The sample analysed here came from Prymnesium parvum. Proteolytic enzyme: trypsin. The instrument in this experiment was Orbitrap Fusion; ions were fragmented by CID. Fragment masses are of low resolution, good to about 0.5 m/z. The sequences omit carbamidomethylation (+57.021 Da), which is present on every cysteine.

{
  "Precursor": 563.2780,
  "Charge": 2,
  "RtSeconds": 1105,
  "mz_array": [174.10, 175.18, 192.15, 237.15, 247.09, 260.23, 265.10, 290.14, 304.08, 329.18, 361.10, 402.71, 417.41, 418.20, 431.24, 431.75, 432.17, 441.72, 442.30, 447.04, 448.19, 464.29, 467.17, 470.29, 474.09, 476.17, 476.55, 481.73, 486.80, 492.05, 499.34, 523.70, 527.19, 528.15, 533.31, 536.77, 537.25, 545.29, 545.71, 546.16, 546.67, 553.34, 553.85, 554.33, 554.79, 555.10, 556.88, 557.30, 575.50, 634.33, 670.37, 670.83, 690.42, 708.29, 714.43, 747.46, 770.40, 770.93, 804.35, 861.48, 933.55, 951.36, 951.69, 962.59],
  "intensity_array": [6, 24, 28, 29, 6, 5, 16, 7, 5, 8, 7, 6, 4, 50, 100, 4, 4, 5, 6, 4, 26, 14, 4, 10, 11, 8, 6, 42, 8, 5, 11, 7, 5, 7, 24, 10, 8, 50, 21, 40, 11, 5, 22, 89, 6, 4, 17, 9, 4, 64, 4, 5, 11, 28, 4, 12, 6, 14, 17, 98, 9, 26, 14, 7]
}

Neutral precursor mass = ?
(m/z − 1.00728) × 2 = 1124.541 Da.

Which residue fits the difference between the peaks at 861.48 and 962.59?
The step is 101.11; threonine (T) has residue mass 101.05 and matches it.

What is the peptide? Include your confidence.
YTGGLTDKDR
Certainty: very strong, 99%

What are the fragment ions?
175.18 is y1, 290.14 is y2, 418.20 is y3, 533.31 is y4, 634.33 is y5, 747.46 is y6, 804.35 is y7, 402.71 is y7^2, 861.48 is y8, 431.24 is y8^2, 962.59 is y9, 481.73 is y9^2, 265.10 is b2, 708.29 is b7, 951.36 is b9, 247.09 is b2-H2O, 304.08 is b3-H2O, 361.10 is b4-H2O, 690.42 is b7-H2O, 237.15 is a2, 464.29 is a5, 554.33 is precursor-H2O^2